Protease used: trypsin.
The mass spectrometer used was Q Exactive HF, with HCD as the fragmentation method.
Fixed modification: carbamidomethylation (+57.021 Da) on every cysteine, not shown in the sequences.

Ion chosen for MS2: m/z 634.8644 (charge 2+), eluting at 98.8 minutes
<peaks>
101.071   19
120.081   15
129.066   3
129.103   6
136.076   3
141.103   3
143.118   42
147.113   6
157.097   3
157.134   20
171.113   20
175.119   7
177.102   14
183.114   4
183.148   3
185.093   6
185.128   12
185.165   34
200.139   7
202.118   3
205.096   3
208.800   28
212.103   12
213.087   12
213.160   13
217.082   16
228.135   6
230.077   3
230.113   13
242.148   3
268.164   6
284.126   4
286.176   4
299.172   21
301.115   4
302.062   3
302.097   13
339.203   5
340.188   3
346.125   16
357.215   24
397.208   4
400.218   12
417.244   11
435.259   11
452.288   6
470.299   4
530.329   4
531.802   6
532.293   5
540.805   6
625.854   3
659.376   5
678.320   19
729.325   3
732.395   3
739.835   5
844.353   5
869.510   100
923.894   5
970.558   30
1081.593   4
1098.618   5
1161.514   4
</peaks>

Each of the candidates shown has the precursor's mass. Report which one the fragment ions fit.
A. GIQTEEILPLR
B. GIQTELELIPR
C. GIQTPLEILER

(C)
Per candidate, the matched b and y ions number 8 for A, 8 for B and 11 for C.

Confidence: 0.99
Labelled peaks: 869.51 y(7), 143.12 a(2), 970.56 y(8), 299.17 b(3), 171.11 b(2), 101.07 immonium Q, 230.11 int(QT), 212.10 int(QT-H2O), 400.22 b(4), 435.26 y(7)^2+, 417.24 y(3), 175.12 y(1), 540.81 y(9)-H2O^2+, 659.38 y(5), 1098.62 y(9), 1081.59 y(9)-NH3, 530.33 y(4), 340.19 int(PLE), 202.12 int(QT-CO), 242.15 int(IQ), 625.85 parent-H2O^2+